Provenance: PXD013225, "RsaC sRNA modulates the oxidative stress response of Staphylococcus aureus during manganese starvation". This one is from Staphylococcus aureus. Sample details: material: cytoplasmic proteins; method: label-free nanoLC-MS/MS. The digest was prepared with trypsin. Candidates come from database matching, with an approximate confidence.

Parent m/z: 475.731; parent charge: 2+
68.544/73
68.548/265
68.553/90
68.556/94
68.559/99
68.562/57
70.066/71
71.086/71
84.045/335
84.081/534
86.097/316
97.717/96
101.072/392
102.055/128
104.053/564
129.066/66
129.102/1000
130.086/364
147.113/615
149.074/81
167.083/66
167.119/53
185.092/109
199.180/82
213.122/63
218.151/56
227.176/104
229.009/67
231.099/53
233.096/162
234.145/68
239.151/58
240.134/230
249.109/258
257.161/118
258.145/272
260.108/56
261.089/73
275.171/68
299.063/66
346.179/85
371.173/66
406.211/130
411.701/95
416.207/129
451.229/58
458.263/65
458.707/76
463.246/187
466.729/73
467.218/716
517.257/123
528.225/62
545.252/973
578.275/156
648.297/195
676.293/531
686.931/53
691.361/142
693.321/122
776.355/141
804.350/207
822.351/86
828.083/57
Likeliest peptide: RGMAEMQK
Certainty: high
Modifications: none; Chemical formula: C37H67N13O12S2; Matched intensity: 67%; Backbone bonds with an ion: 4 of 7; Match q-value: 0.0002; Taxon: Staphylococcus aureus; Order not fixed by the main ion series: R1-A4
Marked peaks: 84.045 is immonium E-H2O; 84.081 is immonium K-NH3; 101.072 is immonium Q; 102.055 is immonium E; 104.053 is immonium M; 129.102 is y1-H2O+; 130.086 is y1-NH3+; 147.113 is y1+; 233.096 is internal-EM-CO; 257.161 is y2-H2O+; 258.145 is y2-NH3+; 260.108 is internal-MQ; 261.089 is internal-EM; 275.171 is y2+; 406.211 is y3+; 416.207 is b4+; 466.729 is precursor-H2O++; 467.218 is precursor-NH3++; 517.257 is a5+; 528.225 is b5-NH3+; 545.252 is b5+; 648.297 is a6+; 676.293 is b6+; 776.355 is a7+; 804.350 is b7+